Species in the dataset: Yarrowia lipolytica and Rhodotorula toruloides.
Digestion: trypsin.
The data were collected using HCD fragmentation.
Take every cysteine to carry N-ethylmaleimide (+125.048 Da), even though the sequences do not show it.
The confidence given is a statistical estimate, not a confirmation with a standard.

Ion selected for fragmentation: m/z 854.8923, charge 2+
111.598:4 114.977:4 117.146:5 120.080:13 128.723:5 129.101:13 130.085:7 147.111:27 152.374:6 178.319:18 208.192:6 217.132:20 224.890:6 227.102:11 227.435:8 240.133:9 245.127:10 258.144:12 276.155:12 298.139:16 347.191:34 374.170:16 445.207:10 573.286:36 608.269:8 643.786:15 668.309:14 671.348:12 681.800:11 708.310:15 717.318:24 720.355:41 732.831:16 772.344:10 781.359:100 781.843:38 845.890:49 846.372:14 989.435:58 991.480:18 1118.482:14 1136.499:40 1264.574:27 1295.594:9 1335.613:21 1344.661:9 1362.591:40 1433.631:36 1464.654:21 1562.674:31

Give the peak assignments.
y1 +K = 147.11, y2 +E = 276.16, y3 +A = 347.19, y5 +PE = 573.29, y6 +F = 720.36, y8 +RD = 991.48, y11 +SAD = 1264.57, y12 +A = 1335.61, y12^2 = 668.31, y13 +E = 1464.65, y13^2 = 732.83, y14^2 +P = 781.36, b2 +FP = 245.13, b3 +E = 374.17, b4 +A = 445.21, b9 = 989.44, b10 +F = 1136.50, b12 +PE = 1362.59, b12^2 = 681.80, b13 +A = 1433.63, b13^2 = 717.32, b14 +E = 1562.67, b14^2 = 781.84, y1-H2O = 129.10, y1-NH3 = 130.09, y2-H2O = 258.14, b10-H2O = 1118.48, b11-H2O^2 = 608.27, b13-H2O^2 = 708.31, a2 = 217.13, precursor-H2O^2 = 845.89, precursor-NH3^2 = 846.37, int PE = 227.10, int PEA = 298.14, imm. F = 120.08

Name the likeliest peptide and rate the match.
{"FPEASADRDFPEAEK": 0.99}

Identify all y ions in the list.
y1, y2, y3, y5, y6, y8, y11, y12, y13 and y14.

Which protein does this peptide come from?
Valine--tRNA ligase, mitochondrial (AAT19DRAFT_16528, A0A2T0A3L0, Rhodotorula toruloides), residues 956 to 970; it is shared, with other genes numbering 1.

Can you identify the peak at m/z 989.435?
That peak, m/z 989.435, is b9: the first 9 residues (FPEASADRD), charge 1+.

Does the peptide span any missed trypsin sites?
1, located after R8.